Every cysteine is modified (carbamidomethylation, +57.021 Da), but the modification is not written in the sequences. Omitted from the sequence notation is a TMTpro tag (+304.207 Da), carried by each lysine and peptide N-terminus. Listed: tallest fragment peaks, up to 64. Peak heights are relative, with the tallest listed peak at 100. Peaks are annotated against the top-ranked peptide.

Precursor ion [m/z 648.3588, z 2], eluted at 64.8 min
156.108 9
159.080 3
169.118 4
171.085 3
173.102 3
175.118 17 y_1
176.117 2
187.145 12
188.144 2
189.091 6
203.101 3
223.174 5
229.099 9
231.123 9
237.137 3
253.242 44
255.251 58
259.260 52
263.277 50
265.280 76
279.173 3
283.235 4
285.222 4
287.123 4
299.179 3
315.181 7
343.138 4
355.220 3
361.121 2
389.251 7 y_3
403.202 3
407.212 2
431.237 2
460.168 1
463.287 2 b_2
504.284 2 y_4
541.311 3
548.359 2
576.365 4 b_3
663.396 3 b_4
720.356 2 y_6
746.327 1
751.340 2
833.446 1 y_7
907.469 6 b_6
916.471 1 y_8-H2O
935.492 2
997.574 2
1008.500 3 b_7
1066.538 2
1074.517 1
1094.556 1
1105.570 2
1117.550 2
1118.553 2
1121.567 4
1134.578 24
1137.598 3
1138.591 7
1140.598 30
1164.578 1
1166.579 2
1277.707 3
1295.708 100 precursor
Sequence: GTISEDTIR
Estimated probability: 0.85
Close rivals: GTLSEDTIR (0.05)
Precursor mass error: -1.8 ppm
Share of listed intensity explained: 23%
Bond coverage: 7 of 8
Observed mass: 1294.703 Da

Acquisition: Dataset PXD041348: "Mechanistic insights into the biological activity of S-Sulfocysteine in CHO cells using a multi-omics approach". organism=Cricetulus griseus. Enzyme: trypsin. MS instrument: timsTOF Pro.